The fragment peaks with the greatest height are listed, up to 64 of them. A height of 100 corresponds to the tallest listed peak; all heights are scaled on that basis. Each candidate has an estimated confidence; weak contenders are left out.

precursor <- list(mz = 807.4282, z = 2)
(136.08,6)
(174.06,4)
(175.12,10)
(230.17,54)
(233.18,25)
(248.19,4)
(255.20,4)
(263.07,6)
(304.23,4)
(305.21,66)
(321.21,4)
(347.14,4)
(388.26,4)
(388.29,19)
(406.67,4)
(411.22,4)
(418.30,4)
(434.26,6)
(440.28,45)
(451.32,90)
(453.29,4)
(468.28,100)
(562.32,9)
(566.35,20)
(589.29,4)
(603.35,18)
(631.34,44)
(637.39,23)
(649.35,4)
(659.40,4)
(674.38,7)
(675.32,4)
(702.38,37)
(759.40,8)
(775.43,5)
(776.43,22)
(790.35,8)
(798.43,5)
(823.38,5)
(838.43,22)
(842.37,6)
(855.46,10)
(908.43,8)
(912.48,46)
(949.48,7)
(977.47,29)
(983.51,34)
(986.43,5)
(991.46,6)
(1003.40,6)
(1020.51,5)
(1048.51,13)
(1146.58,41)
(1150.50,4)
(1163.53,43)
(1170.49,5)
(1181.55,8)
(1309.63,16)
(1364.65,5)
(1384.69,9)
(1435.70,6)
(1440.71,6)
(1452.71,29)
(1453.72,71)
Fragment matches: 451.32 y1; 566.35 y2; 637.39 y3; 855.46 y4; 912.48 y5; 983.51 y6; 1146.58 y7; 468.28 b1; 631.34 b2; 702.38 b3; 759.40 b4; 977.47 b5; 1048.51 b6; 1163.53 b7; 838.43 y4-NH3; 440.28 a1; 603.35 a2; 674.38 a3; 949.48 a5; 1020.51 a6; 798.43 precursor-H2O++; 347.14 internal AGW[Dioxidation]; 136.08 imm(Y); 305.21 whole tag
Candidate peptides: {"[TMTpro]-YYAGW[Dioxidation]ADK[TMTpro]": "90%"}
Modified residues: a TMTpro tag on the N-terminus, dioxidation on W5 and a TMTpro tag on K8; Molecular formula: C63[13C]14H110N12[15N]4O21; Theoretical neutral mass: 1612.8383 Da; Precursor error: +2.2 ppm; Backbone bonds with an ion: 7 of 7; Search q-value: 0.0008; Neutral mass: 1612.842 Da; Residues the ladder does not order: none

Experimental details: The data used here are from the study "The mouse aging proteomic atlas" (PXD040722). Derived from Mus musculus. The sample: strain: C57BL/6J; genotype: wild type; mixed in run: ages 6, 15, 24 and 30 months. Protein digestion was performed with trypsin. Instrument | Orbitrap Fusion Lumos.